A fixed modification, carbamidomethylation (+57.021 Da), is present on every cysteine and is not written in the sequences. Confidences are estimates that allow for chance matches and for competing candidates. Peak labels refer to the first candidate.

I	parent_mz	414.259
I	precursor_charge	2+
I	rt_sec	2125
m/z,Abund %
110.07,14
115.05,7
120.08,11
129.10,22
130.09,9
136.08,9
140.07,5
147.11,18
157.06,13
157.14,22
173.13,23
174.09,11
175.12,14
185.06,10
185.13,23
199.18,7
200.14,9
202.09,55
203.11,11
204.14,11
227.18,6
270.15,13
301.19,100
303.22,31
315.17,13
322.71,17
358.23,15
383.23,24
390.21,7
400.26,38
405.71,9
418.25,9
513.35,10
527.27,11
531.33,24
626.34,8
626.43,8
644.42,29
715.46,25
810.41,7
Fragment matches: 147.11 [y1], 204.14 [y2], 301.19 [y3], 400.26 [y4], 513.35 [y5], 626.43 [y6], 202.09 [b2], 315.17 [b3], 129.10 [y1-H2O], 130.09 [y1-NH3], 383.23 [y4-NH3], 185.06 [b2-NH3], 174.09 [a2], 199.18 [LI-CO internal], 227.18 [LI internal]
Candidate: SNLIVPGK
Probability correct: 0.99
Lower-ranked matches: none found
Molecular formula: C37H66N10O11
Theoretical neutral mass: 826.4913 Da
Bond coverage: 6 of 7
From protein: N5-carboxyaminoimidazole ribonucleotide synthase (purK, A0AAW8RAD9)
Protein positions: 5-12
Taxon: Carnobacterium divergens
Residues the ladder does not order: S1-N2

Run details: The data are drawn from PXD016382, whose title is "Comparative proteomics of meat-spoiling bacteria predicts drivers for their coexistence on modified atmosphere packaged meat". Recorded for this sample: material: bacterial cells; medium: meat simulation medium; time: exponential growth phase. For digestion, trypsin was used. Measured on Q Exactive HF-X (HCD).